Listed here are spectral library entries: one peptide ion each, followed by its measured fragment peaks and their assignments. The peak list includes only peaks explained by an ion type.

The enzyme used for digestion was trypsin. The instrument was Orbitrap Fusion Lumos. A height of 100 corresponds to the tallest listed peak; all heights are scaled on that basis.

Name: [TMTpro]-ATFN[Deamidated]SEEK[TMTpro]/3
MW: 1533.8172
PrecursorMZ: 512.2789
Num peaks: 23
120.080 28 Imm-F
217.081 6 int(SE)
226.163 7 y1++
263.103 6 int(FN[Deamidated])
281.679 10 y2-H2O++
305.214 14 tag ion
348.257 6 a1
376.254 28 b1
449.304 5 a2
451.319 100 y1
459.287 13 b2-H2O
477.298 52 b2
562.353 10 y2-H2O
580.362 41 y2
596.371 7 a3
606.357 6 b3-H2O
624.367 22 b3
691.391 8 y3-H2O
709.403 17 y3
739.393 15 b4
808.415 14 b5-H2O
826.427 8 b5
955.476 6 b6
Assignment confidence: 99%

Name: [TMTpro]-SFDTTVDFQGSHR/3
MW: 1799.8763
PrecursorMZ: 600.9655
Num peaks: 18
120.080 85 Imm-F
305.214 33 tag ion
392.245 23 b1
456.230 54 y4
539.313 25 b2
584.287 48 y5
654.339 68 b3
714.331 8 y6-NH3
727.395 7 a4
731.358 58 y6
737.376 37 b4-H2O
755.387 34 b4
829.359 11 y7-NH3
838.423 35 b5-H2O
846.383 100 y7
856.436 38 b5
945.449 25 y8
1070.526 17 b7
Assignment confidence: 99%

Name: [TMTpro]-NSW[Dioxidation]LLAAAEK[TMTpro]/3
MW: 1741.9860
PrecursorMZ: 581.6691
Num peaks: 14
281.680 11 y2-H2O++
305.214 10 tag ion
419.257 7 b1
451.319 70 y1
506.291 8 b2
651.397 38 y3
696.362 9 a3
706.350 6 b3-H2O
722.438 28 y4
724.358 86 b3
793.469 15 y5
809.447 12 a4
837.441 100 b4
950.527 16 b5
Assignment confidence: 90%

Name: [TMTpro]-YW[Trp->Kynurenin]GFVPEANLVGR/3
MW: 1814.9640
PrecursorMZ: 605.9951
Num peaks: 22
120.081 13 Imm-F
199.108 5 int(PE-CO)
227.103 9 int(PE)
298.140 5 int(PEA)
305.214 9 tag ion
331.209 4 y3
419.235 4 y8-H2O++
428.238 24 y8++
444.294 4 y4
468.277 28 b1
558.338 6 y5
629.372 25 y6
658.352 9 b2
687.379 3 a3
697.364 9 b3-H2O
715.374 25 b3
758.413 14 y7
834.446 21 a4
844.428 9 b4-H2O
855.466 100 y8
862.439 28 b4
961.513 8 b5
Assignment confidence: 90%